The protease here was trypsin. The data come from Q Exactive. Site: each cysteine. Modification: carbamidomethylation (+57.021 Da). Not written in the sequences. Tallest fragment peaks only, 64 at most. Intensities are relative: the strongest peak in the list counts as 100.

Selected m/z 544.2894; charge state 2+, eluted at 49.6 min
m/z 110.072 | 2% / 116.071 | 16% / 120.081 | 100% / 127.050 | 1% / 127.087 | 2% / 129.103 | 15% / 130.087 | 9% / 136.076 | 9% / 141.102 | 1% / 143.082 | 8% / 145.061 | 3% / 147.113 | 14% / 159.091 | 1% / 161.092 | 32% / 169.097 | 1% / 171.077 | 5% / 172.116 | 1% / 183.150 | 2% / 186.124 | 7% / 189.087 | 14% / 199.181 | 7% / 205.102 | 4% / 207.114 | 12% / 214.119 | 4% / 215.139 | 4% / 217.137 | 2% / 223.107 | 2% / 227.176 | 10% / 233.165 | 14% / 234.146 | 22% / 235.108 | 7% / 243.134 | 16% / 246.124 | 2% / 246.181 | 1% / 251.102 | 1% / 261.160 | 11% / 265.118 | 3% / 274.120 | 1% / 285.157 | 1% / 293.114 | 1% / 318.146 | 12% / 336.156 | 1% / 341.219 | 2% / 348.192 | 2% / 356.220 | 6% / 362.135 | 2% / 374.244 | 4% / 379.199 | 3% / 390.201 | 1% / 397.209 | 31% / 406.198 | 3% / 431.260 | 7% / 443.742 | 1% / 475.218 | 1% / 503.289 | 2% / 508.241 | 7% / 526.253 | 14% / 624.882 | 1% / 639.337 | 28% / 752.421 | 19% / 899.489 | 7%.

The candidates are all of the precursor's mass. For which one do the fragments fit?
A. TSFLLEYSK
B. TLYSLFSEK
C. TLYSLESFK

Answer: A
Count of matched b and y ions: 9 for A, 2 for B and 2 for C.

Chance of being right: 99%
Interpreted peaks: 120.081 [immonium F], 161.092 [a(2)+], 397.209 [y(3)+], 639.337 [y(5)+], 234.146 [y(2)+], 752.421 [y(6)+], 243.134 [internal-LE], 129.103 [y(1)-H2O+], 189.087 [b(2)+], 233.165 [internal-FL-CO], 147.113 [y(1)+], 526.253 [y(4)+], 318.146 [b(3)-H2O+], 207.114 [internal-SF-CO], 261.160 [internal-FL], 227.176 [internal-LL], 136.076 [immonium Y], 130.087 [y(1)-NH3+], 199.181 [internal-LL-CO], 235.108 [internal-SF], 508.241 [y(4)-H2O+], 899.489 [y(7)+], 356.220 [internal-LLE], 171.077 [b(2)-H2O+], 215.139 [internal-LE-CO], 374.244 [internal-FLL], 265.118 [internal-EY-CO], 406.198 [internal-LEY], 379.199 [y(3)-H2O+], 348.192 [internal-SFL], 223.107 [internal-YS-CO], 503.289 [internal-FLLE], 336.156 [b(3)+], 251.102 [internal-YS], 293.114 [internal-EY]